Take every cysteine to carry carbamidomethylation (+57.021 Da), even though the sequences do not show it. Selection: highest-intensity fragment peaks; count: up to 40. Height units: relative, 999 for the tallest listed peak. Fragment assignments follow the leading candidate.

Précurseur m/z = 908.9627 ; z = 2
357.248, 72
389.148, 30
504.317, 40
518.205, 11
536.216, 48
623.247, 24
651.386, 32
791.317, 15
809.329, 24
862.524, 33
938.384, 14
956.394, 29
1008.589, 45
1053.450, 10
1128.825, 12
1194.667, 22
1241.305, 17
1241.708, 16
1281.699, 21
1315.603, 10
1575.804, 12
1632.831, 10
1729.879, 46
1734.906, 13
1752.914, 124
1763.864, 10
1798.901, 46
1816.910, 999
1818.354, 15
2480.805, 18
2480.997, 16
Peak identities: 357.248: y(3), 389.148: b(4), 504.317: y(4), 518.205: b(5)-H2O, 536.216: b(5), 623.247: b(6), 651.386: y(5), 791.317: b(7)-H2O, 809.329: b(7), 938.384: b(8)-H2O, 956.394: b(8), 1008.589: y(8), 1053.450: b(9), 1194.667: y(9), 1281.699: y(10), 1575.804: y(12), 1632.831: y(13), 1729.879: y(14), 1816.910: precursor
ID: SPGM(ox)FSWFPIFFPIK, 0.99
Mods: oxidation on M4
Elemental formula: C93H125N17O19S
Calculated monoisotopic mass: 1815.9058 Da
Backbone bonds with an ion: 12 of 14
Source protein: Protein arginine N-methyltransferase 5 (Prmt5, Q8CIG8)
Location: 573-587
Organism: Mus musculus
Observed mass: 1815.911 Da
Stretches of unproven order: P13-K15

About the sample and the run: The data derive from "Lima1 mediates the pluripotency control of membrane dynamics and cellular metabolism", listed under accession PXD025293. The sample was taken from Mus musculus. Sample details: treatment: proximity-dependent biotinylation of Lima1 interactors; extract: anti-biotin antibody enrichment of biotinylated peptides. Digestion: trypsin. MS/MS acquired on timsTOF Pro. The peak lists were processed by MaxQuant, which moves fragments of known charge to their 1+ m/z.